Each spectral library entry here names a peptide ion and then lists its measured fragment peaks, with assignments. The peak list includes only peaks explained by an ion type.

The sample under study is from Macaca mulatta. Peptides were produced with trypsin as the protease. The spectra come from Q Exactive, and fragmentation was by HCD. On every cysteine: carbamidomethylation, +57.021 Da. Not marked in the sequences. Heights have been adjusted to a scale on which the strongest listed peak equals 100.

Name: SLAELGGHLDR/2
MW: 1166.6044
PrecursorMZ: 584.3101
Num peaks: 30
102.06 5 E immonium
110.07 10 H immonium
173.09 7 internal AE-CO
173.13 100 a2+
175.12 31 y1+
185.13 5 internal LA
201.09 27 internal AE
201.12 67 b2+
244.17 2 a3+
252.11 2 internal GGH
254.15 2 b3-H2O+
272.16 31 b3+
290.14 7 y2+
314.17 8 internal LAE
327.67 4 y6++
365.19 2 internal LGGH
373.21 6 a4+
383.19 7 b8++
384.21 16 y7++
401.20 19 b4+
403.23 5 y3+
439.73 8 y8-H2O++
448.73 7 y8++
484.25 20 y9++
540.29 6 y4+
597.31 17 y5+
654.33 82 y6+
767.41 46 y7+
896.46 24 y8+
967.49 46 y9+
Reliability: 99%

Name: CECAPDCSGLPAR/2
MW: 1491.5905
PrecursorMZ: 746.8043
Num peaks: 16
133.04 43 a1+
175.12 15 y1+
262.09 15 a2+
272.07 4 b2-H2O+
290.08 41 b2+
326.18 5 y3-NH3+
343.21 41 y3+
450.11 31 b3+
486.73 9 y9++
521.15 9 b4+
600.34 7 y6+
760.38 13 y7+
875.40 5 y8+
972.46 100 y9+
1043.49 19 y10+
1203.52 19 y11+
Reliability: 99%

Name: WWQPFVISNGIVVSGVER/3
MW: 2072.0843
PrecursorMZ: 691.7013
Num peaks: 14
101.07 11 Q immonium
120.08 37 F immonium
159.09 33 W immonium
175.12 9 y1+
213.16 6 internal VI
270.18 6 internal GIV
344.20 14 internal PFV
373.17 9 b2+
460.25 25 y4+
501.22 14 b3+
547.28 45 y5+
646.36 44 y6+
745.42 100 y7+
844.41 10 b6+
Reliability: 99%

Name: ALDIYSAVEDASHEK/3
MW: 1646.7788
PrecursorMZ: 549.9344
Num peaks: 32
102.06 3 E immonium
110.07 15 H immonium
129.10 14 y1-H2O+
130.09 10 y1-NH3+
136.08 61 Y immonium
147.11 18 y1+
157.13 100 a2+
159.08 4 internal SA
185.13 35 b2+
201.12 51 internal LD-CO
223.11 9 internal YS-CO
229.12 23 internal LD
233.09 4 internal YS-H2O
251.10 9 internal YS
258.14 3 y2-H2O+
267.11 4 internal HE
300.16 17 b3+
392.18 7 internal DIY
413.21 3 y3+
500.25 4 y4+
536.75 4 y10++
571.28 11 y5+
618.28 10 y11++
674.82 3 y12++
686.31 15 y6+
732.33 4 y13++
797.34 5 y7-H2O+
815.35 27 y7+
914.41 18 y8+
985.45 12 y9+
1072.49 21 y10+
1235.54 4 y11+
Reliability: 99%

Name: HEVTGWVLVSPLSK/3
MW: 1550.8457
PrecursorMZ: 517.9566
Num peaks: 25
102.06 24 E immonium
110.07 37 H immonium
129.10 87 y1-H2O+
130.09 26 y1-NH3+
147.11 56 y1+
159.09 48 W immonium
185.16 43 internal VL-CO
201.12 64 internal VT
213.16 11 internal VL
234.14 34 y2+
267.11 32 b2+
298.17 8 internal SPL
355.66 9 b6++
366.18 14 b3+
444.28 89 y4+
467.23 8 b4+
513.30 12 y5-H2O+
524.25 34 b5+
531.31 74 y5+
630.38 86 y6+
682.33 25 a6+
692.32 8 b6-H2O+
710.32 100 b6+
743.46 70 y7+
809.39 53 b7+
Reliability: 99%